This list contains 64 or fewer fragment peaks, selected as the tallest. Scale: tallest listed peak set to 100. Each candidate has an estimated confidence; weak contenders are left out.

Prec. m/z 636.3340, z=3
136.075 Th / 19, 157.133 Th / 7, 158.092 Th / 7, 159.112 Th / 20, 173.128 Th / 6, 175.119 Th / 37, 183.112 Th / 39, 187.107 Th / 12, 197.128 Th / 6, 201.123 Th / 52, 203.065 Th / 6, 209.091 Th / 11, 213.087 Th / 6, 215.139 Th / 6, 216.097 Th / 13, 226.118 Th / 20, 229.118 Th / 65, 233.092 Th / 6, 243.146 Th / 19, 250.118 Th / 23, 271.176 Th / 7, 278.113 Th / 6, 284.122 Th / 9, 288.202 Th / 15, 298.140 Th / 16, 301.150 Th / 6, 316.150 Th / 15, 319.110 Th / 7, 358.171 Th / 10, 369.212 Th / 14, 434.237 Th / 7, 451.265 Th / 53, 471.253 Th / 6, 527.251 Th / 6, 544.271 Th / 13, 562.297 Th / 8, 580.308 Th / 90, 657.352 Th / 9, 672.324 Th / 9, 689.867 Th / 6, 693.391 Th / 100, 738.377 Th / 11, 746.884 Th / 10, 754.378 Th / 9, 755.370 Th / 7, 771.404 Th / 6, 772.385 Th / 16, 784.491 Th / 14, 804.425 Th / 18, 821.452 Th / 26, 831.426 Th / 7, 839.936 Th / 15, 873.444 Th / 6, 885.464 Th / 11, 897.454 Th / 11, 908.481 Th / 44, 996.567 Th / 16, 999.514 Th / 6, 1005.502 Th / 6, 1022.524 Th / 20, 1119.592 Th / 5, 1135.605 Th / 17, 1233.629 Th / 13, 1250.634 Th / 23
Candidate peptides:
1. LDSVNKDLNSQLEYLR	0.99
Formula: C82H135N23O29; Mass error: +0.3 ppm; Intensity explained: 77%; Backbone bonds with an ion: 15 of 15; Protein match: Structural maintenance of chromosomes flexible hinge domain-containing protein 1 (SMCHD1, A6NHR9); Protein's organism: Homo sapiens; Precursor neutral mass: 1905.980 Da
Marked peaks:
136.075 Th / 19 "immonium Y", 157.133 Th / 7 "unknown", 158.092 Th / 7 "y1-NH3", 159.112 Th / 20 "internal SV-CO", 173.128 Th / 6 "unknown", 175.119 Th / 37 "y1", 183.112 Th / 39 "unknown", 187.107 Th / 12 "internal SV", 197.128 Th / 6 "unknown", 201.123 Th / 52 "a2", 203.065 Th / 6 "internal DS", 209.091 Th / 11 "unknown", 213.087 Th / 6 "unknown", 215.139 Th / 6 "unknown", 216.097 Th / 13 "internal SQ", 226.118 Th / 20 "unknown", 229.118 Th / 65 "b2", 233.092 Th / 6 "unknown", 243.146 Th / 19 "internal NK", 250.118 Th / 23 "unknown", 271.176 Th / 7 "y2-NH3", 278.113 Th / 6 "unknown", 284.122 Th / 9 "unknown", 288.202 Th / 15 "y2", 298.140 Th / 16 "b3-H2O", 301.150 Th / 6 "internal SVN", 316.150 Th / 15 "b3", 319.110 Th / 7 "unknown", 358.171 Th / 10 "internal NKD", 369.212 Th / 14 "unknown", 434.237 Th / 7 "y3-NH3", 451.265 Th / 53 "y3", 471.253 Th / 6 "internal NKDL", 527.251 Th / 6 "unknown", 544.271 Th / 13 "unknown", 562.297 Th / 8 "y4-H2O", 580.308 Th / 90 "y4", 657.352 Th / 9 "b6", 672.324 Th / 9 "unknown", 689.867 Th / 6 "y11(2+)", 693.391 Th / 100 "y5", 738.377 Th / 11 "y12-NH3(2+)", 746.884 Th / 10 "y12(2+)", 754.378 Th / 9 "b7-H2O", 755.370 Th / 7 "unknown", 771.404 Th / 6 "unknown", 772.385 Th / 16 "b7", 784.491 Th / 14 "unknown", 804.425 Th / 18 "y6-NH3", 821.452 Th / 26 "y6", 831.426 Th / 7 "y14-NH3(2+)", 839.936 Th / 15 "y14(2+)", 873.444 Th / 6 "unknown", 885.464 Th / 11 "b8", 897.454 Th / 11 "y15(2+)", 908.481 Th / 44 "y7", 996.567 Th / 16 "unknown", 999.514 Th / 6 "b9", 1005.502 Th / 6 "y8-NH3", 1022.524 Th / 20 "y8", 1119.592 Th / 5 "unknown", 1135.605 Th / 17 "y9", 1233.629 Th / 13 "unknown", 1250.634 Th / 23 "y10"

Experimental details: The sample was taken from Homo sapiens. Sample conditions: material: cultured cells; fraction: HILIC fraction 11. Enzymatic digestion was performed using trypsin. Fragmentation technique: HCD.